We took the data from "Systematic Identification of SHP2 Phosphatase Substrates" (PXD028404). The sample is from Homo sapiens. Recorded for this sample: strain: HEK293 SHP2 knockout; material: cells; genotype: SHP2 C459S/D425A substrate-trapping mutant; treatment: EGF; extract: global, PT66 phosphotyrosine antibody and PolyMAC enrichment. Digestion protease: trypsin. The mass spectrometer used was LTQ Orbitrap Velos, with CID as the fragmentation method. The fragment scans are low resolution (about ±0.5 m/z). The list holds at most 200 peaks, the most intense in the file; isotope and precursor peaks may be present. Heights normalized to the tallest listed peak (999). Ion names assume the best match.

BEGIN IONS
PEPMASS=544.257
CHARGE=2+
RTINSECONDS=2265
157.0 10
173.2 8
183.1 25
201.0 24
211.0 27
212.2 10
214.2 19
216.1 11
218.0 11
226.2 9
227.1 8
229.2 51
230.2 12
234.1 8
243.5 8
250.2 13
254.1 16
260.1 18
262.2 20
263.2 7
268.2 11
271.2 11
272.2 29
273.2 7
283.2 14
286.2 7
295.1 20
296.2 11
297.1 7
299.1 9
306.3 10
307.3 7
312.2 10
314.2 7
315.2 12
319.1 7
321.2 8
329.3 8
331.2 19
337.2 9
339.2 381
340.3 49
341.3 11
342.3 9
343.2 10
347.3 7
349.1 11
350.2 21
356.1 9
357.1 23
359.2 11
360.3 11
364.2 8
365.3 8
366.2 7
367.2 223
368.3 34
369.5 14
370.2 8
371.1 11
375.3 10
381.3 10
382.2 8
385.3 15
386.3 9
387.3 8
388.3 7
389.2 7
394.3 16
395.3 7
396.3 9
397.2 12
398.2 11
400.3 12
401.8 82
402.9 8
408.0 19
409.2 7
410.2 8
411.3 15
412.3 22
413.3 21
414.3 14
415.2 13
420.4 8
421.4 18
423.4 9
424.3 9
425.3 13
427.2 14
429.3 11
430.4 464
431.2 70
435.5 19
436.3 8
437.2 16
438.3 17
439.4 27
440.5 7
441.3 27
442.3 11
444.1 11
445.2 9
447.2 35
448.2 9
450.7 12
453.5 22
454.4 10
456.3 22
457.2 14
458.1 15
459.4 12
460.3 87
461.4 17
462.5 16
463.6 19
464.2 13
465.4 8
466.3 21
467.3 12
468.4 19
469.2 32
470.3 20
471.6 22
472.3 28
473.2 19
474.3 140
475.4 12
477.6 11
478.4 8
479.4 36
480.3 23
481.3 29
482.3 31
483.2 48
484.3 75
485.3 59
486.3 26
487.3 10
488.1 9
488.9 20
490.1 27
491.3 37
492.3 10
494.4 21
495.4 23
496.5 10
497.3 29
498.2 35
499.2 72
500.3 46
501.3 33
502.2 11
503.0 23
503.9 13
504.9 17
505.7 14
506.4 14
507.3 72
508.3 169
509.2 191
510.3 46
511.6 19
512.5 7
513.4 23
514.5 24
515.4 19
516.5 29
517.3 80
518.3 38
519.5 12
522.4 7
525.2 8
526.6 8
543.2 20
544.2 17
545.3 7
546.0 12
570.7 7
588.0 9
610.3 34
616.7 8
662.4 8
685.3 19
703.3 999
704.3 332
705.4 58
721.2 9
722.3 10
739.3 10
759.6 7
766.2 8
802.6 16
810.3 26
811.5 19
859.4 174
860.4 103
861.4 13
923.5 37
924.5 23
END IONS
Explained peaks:
460.3 → y4
703.3 → y5 +Y(ph)
401.8 → y6(2+) +V
859.4 → y7 +G
430.4 → y7(2+)
229.2 → b2 +EV
367.2 → b4-H2O
610.3 → b5-H2O
810.3 → b7-H2O
923.5 → b8-H2O
368.3 → b4-H2O isotope
461.4 → y4 isotope
704.3 → y5 isotope
860.4 → y7 isotope
924.5 → b8-H2O isotope
ID: EVGVY(ph)EALK (0.99)
Mods: phosphorylation on Y5
Formula: C46H75N10O18P
Monoisotopic mass: 1086.4998 Da
Backbone bonds with an ion: 4 of 8
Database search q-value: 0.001
Protein match: Malate dehydrogenase, cytoplasmic (MDH1, P40925)
Residues whose order the peaks leave open: E1-V2, E6-K9